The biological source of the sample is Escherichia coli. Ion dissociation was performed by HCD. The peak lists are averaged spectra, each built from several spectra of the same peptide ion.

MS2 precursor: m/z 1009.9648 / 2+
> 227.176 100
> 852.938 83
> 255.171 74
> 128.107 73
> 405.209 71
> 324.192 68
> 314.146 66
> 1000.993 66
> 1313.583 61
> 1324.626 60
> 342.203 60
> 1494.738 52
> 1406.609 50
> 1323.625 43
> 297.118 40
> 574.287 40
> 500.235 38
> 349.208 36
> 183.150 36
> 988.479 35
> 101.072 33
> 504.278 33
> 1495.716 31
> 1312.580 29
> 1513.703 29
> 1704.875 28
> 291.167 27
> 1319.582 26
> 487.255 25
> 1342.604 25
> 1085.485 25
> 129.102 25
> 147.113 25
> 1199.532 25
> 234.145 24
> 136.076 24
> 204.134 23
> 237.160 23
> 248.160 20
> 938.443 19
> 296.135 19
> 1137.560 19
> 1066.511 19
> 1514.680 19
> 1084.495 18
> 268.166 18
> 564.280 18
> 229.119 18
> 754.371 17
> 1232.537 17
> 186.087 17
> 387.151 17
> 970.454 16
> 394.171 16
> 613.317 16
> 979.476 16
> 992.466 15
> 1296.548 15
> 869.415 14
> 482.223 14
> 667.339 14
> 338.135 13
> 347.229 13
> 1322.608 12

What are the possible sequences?
LDVGDISSFM[Oxidation]NSDSSTLSK [99%]

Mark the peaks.
| m/z | ion |
|---|---|
| 129.102 | y1-H2O |
| 147.113 | y1 |
| 229.119 | b2 |
| 234.145 | y2 |
| 347.229 | y3 |
| 482.223 | b5-H2O |
| 500.235 | b5 |
| 613.317 | b6 |
| 938.443 | y9 |
| 1085.485 | y10 |
| 1232.537 | y11 |
| 1319.582 | y12 |
| 1342.604 | y13-CH4SO |
| 1406.609 | y13 |

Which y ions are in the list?
y1, y2, y3, y9, y10, y11, y12 and y13.

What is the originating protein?
Probable fimbrial chaperone EcpB (ecpB, P77188), residues 21 to 39.